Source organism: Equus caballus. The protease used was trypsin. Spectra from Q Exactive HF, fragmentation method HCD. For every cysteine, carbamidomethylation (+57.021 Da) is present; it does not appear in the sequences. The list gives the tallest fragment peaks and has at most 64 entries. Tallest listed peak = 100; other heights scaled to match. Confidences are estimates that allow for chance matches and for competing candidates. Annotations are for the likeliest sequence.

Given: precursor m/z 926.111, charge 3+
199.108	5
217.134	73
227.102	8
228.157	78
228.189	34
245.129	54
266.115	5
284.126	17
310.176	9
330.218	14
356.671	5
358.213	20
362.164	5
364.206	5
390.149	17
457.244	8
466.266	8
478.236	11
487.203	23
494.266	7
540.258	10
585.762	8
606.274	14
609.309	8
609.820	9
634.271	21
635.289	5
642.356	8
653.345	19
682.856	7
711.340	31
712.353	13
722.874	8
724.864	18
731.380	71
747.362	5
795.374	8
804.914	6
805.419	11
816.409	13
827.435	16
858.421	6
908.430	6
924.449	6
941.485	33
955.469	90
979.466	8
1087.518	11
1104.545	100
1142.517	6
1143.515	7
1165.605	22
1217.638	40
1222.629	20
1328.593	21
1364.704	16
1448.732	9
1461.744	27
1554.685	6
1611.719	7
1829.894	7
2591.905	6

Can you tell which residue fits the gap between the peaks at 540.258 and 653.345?
Peak-to-peak difference 113.087; matches leucine or isoleucine (L/I), residue mass 113.084.

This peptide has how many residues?
23 residues.

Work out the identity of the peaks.
y5 711.340
y6 +F 858.421
y7 +P 955.469
y7++ 478.236
y9 +PL 1165.605
y10 +G 1222.629
y12 +PE 1448.732
y12++ 724.864
b5 540.258
b6 +I 653.345
b7 +Y 816.409
b8 +Y 979.466
b9 +Y 1142.517
b11 +AD 1328.593
b13 +PE 1554.685
b14 +G 1611.719
ADP internal 284.126
LPF internal 358.213
b9 13C 1143.515

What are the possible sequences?
1. ASPFHIYYYADPEGPLPFPYFER 0.99

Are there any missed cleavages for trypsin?
Missed sites: 0.

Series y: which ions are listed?
y5, y6, y7, y9, y10 and y12.